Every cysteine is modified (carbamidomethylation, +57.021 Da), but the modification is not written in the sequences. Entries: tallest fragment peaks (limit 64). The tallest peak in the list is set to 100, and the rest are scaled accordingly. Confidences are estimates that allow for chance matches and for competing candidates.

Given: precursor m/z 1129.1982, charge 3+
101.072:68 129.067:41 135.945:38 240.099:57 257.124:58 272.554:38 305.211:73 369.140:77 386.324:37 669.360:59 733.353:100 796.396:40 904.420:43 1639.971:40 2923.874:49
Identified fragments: a1 (101.072), int. AG (129.067), b2-17 (240.099), b2 (257.124), b3-17 (369.140), y7-64 (669.360), y7 (733.353), y9 (904.420)
Best hit: QQEIFAQTM(ox)QQLQAAAQQYSTAGNPAEAM(ox)AK
P(correct): 0.60
Precursor neutral mass: 3384.573 Da

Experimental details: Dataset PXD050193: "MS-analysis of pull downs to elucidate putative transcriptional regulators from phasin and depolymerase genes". Material from Cupriavidus necator H16 was analysed. Sample details: strain: Re2058/pCB113 (derived from H16); material: promoter pull-down eluate from crude protein extract; medium: mineral salts medium with canola oil and urea; treatment: promoter DNA pull-down. Proteolysis: trypsin. The instrument in this experiment was Q Exactive HF. Charge deconvolution was applied to those fragments whose charge was readable.